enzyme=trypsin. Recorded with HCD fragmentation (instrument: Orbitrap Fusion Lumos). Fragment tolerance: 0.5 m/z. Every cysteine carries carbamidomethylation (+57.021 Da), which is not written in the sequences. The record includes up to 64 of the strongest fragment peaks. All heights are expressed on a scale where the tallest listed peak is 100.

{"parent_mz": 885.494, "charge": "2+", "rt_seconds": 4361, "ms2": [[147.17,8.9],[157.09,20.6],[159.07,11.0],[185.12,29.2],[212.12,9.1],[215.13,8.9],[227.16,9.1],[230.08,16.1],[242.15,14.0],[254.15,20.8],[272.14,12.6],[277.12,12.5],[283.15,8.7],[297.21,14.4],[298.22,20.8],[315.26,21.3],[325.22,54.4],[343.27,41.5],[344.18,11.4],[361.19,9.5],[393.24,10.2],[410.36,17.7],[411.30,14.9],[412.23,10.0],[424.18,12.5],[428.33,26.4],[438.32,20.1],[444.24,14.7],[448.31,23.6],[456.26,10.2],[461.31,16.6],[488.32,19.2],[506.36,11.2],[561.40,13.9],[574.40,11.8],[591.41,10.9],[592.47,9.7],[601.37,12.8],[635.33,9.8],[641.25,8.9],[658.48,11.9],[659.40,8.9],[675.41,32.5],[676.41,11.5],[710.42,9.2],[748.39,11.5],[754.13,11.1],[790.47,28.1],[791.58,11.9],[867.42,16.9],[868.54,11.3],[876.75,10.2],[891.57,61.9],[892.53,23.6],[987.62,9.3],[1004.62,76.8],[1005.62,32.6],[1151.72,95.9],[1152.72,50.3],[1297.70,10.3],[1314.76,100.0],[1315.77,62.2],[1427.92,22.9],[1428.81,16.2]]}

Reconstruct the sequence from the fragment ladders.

Precursor m/z 885.494 at 2+ works out to 1768.973 Da neutral mass.

For the y series, read from the C-terminus and start from water plus a proton (19.018):
y1 147.17: +128.15 = K/Q
y3 361.19: +214.02 = a gap that could be D + V, or L/I + T
y4 448.31: +87.12 = S
y5 561.40: +113.09 = L/I
y6 675.41: +114.01 = N
y7 790.47: +115.06 = D
y8 891.57: +101.10 = T
y9 1004.62: +113.05 = L/I
y10 1151.72: +147.10 = F
y11 1314.76: +163.04 = Y
y12 1427.92: +113.16 = L/I
End of the y ladder to MH+: 342.06 = a gap that could be R + W

b series, N-terminal end first, starting from the mass of a proton (1.007):
b2 185.12: +184.11 = a gap that could be A + L/I, or P + S
b3 242.15: +57.03 = G
b4 343.27: +101.12 = T
b5 456.26: +112.99 = L/I

What the steps support is [184.11]GTLYFLTDNLS[214.02](K/Q); they leave the rest open. L is written for L/I.

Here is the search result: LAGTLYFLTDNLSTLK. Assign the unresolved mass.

- LA: calculated 184.121, observed 184.11
- TL: calculated 214.132, observed 214.02
Total: 1768.961 Da calculated, 1768.973 Da from the precursor.

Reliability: 99%
Fragment assignments: y1 (147.17), y3 (361.19), y4 (448.31), y5 (561.40), y6 (675.41), y7 (790.47), y8 (891.57), y9 (1004.62), y10 (1151.72), y11 (1314.76), y12 (1427.92), b2 (185.12), b3 (242.15), b4 (343.27), b5 (456.26), y6-NH3 (658.48), y9-NH3 (987.62), y11-NH3 (1297.70), b4-H2O (325.22), b5-H2O (438.32), b6-H2O (601.37), b7-H2O (748.39), a4 (315.26), a5 (428.33), a6 (591.41), precursor-H2O(2+) (876.75), y6 iso1 (676.41), y7 iso1 (791.58), y8 iso1 (892.53), y9 iso1 (1005.62), y10 iso1 (1152.72), y11 iso1 (1315.77), y12 iso1 (1428.81)